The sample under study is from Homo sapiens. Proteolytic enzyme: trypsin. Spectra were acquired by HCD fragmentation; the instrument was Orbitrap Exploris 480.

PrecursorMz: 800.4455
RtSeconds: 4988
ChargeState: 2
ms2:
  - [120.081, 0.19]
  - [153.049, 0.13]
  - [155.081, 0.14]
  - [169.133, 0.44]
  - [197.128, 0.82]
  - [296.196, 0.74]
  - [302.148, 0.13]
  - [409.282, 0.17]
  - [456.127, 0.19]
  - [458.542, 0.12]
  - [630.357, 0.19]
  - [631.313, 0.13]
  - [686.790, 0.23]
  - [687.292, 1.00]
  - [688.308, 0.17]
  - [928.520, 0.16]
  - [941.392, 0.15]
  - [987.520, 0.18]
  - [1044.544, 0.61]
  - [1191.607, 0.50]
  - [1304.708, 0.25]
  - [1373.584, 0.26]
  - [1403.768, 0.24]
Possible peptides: {"PVVLFGPIADIAMEK": 0.90}
Modified residues: none
Calculated mass: 1598.8742 Da
Precursor mass error: +1.4 ppm
Backbone bonds with an ion: 5 of 14
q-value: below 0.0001
Protein match: Tight junction protein 2 (TJP2, Q9UDY2)
Precursor neutral mass: 1598.876 Da
Order not fixed by the main ion series: P1-V2, P7-K15
Annotation: 987.520 is y(9) | 1044.544 is y(10) | 1191.607 is y(11) | 1304.708 is y(12) | 1403.768 is y(13) | 197.128 is b(2) | 296.196 is b(3) | 409.282 is b(4) | 169.133 is a(2) | 155.081 is GP internal | 302.148 is FGP internal | 120.081 is immonium F